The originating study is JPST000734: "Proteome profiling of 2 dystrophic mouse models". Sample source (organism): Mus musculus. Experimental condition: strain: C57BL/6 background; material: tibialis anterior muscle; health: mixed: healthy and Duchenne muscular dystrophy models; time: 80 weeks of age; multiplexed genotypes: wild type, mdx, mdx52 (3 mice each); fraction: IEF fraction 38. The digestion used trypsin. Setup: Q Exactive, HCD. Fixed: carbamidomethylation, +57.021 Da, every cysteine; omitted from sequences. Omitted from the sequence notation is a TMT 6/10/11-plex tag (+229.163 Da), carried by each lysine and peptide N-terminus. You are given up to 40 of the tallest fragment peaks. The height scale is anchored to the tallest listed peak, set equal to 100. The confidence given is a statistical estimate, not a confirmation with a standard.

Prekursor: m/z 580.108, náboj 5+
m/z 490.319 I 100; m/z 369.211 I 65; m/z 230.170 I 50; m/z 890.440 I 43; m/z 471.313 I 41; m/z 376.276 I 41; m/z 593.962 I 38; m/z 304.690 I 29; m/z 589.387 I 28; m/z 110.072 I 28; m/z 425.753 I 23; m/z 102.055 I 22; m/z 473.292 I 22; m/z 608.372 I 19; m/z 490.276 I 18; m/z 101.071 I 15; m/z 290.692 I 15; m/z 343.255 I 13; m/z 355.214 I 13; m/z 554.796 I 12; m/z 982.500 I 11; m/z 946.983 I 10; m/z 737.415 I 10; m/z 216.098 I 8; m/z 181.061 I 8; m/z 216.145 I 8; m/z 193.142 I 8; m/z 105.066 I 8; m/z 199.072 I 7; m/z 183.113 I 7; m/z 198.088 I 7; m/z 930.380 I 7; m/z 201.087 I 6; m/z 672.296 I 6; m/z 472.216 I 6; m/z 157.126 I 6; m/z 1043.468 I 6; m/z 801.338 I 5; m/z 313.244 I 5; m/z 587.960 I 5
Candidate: IQHELEEAEERADIAESQVNK
Probability correct: 0.50
Competing matches: LQHELEEAEERADIAESQVNK [0.50]
Leucine and isoleucine cannot be told apart here.
Neutral mass: 2895.504 Da
Matched peaks under the best match:
m/z 490.319 I 100 <y_2>; m/z 369.211 I 65 <b_4^2>; m/z 230.170 I 50 <intact tag>; m/z 890.440 I 43 <b_13^2>; m/z 471.313 I 41 <b_2>; m/z 376.276 I 41 <y_1>; m/z 593.962 I 38 <b_13^3>; m/z 304.690 I 29 <b_3^2>; m/z 589.387 I 28 <y_3>; m/z 110.072 I 28 <imm. H>; m/z 425.753 I 23 <b_5^2>; m/z 102.055 I 22 <imm. E>; m/z 473.292 I 22 <y_2-17>; m/z 608.372 I 19 <b_3>; m/z 490.276 I 18 <b_6^2>; m/z 101.071 I 15 <imm. Q>; m/z 290.692 I 15 <unknown>; m/z 343.255 I 13 <b_1>; m/z 355.214 I 13 <unknown>; m/z 554.796 I 12 <b_7^2>; m/z 982.500 I 11 <b_15^2>; m/z 946.983 I 10 <b_14^2>; m/z 737.415 I 10 <b_4>; m/z 216.098 I 8 <SQ internal>; m/z 181.061 I 8 <unknown>; m/z 216.145 I 8 <unknown>; m/z 193.142 I 8 <unknown>; m/z 105.066 I 8 <unknown>; m/z 199.072 I 7 <unknown>; m/z 183.113 I 7 <unknown>; m/z 198.088 I 7 <SQ-18 internal>; m/z 930.380 I 7 <unknown>; m/z 201.087 I 6 <EA internal>; m/z 672.296 I 6 <unknown>; m/z 472.216 I 6 <ERAD internal>; m/z 157.126 I 6 <unknown>; m/z 1043.468 I 6 <unknown>; m/z 801.338 I 5 <unknown>; m/z 313.244 I 5 <unknown>; m/z 587.960 I 5 <unknown>